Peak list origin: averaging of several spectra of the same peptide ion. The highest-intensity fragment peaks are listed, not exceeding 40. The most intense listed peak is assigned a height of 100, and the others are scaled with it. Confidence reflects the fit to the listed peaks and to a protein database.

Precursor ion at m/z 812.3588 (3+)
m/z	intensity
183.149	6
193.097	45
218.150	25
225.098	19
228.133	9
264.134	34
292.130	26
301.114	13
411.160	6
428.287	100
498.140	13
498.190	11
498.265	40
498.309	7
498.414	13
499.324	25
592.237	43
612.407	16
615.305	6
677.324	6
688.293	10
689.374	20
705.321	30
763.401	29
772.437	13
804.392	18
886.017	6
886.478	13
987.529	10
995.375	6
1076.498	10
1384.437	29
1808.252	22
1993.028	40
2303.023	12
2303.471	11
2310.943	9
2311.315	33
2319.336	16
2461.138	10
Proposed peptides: {"YAGQDIVSN(deam)AS(ph)C(cam)TTNC(cam)LAPLAK": "low", "YAGQDIVS(ph)N(deam)ASC(cam)TTNC(cam)LAPLAK": "very low", "YAGQDIVSN(deam)ASC(cam)T(ph)TNC(cam)LAPLAK": "very low"}
Protein: Glyceraldehyde-3-phosphate dehydrogenase A (gapA, P0A9B2)
Protein positions: 139-160
Peak labels, assuming the first: y4 428.29, a3 264.13, b3 292.13, y2 218.15, y5 499.32, y6 612.41, internal GQD 301.11, y8 886.48, y7 772.44, y9 987.53

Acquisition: Species of origin: Escherichia coli. Fragmentation: HCD.